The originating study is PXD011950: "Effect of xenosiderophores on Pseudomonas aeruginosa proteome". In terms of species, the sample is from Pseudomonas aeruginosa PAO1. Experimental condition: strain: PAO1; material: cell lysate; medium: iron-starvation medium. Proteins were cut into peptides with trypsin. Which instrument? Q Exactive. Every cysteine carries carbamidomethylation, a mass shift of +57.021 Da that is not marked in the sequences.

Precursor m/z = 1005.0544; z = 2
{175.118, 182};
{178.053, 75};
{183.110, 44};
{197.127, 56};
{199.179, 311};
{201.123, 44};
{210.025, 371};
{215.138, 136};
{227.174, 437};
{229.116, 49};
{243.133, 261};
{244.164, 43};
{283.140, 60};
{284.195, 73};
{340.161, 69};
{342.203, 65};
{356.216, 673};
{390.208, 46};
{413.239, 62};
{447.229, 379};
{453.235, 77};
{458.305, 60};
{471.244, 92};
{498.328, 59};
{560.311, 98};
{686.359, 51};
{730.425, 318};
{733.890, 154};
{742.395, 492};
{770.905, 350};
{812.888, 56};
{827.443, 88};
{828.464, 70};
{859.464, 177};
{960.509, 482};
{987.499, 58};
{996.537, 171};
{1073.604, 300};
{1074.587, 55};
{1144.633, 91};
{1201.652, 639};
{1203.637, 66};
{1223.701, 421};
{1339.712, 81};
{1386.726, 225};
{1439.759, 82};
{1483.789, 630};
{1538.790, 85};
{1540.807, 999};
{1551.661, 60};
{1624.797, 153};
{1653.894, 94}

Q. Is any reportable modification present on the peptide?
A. Modifications to report: none.

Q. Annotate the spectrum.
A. y1 +R at 175.118; y4 +SGA at 390.208; y5 +G at 447.229; y6 +L at 560.311; y8 +GL at 730.425; y9 +E at 859.464; y10 +T at 960.509; y11 +L at 1073.604; y12 +A at 1144.633; y13 +G at 1201.652; y15 +GQ at 1386.726; y16 +P at 1483.789; y16(2+) at 742.395; y17 +G at 1540.807; y17(2+) at 770.905; y18 +I at 1653.894; y18(2+) at 827.443; b2 +LL at 227.174; b3 +E at 356.216; y16-NH3(2+) at 733.890; a2 at 199.179; prec-NH3(2+) at 996.537; internal-LT-H2O at 197.127; internal-LT at 215.138; internal-LE at 243.133; internal-PGQ at 283.140; internal-GLL at 284.195; internal-GPGQ at 340.161; internal-LEIG at 413.239

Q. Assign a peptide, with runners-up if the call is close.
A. LLEIGPGQGALTEGLLGSGAR
P(correct): 99%

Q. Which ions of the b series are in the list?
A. b2 and b3.

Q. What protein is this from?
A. Ribosomal RNA small subunit methyltransferase A (rsmA, Q9I5U5), residues 39 to 59.

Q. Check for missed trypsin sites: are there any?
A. There are none.

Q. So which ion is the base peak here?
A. m/z 1540.807 represents y17, namely the last 17 residues (GPGQGALTEGLLGSGAR), charge 1+.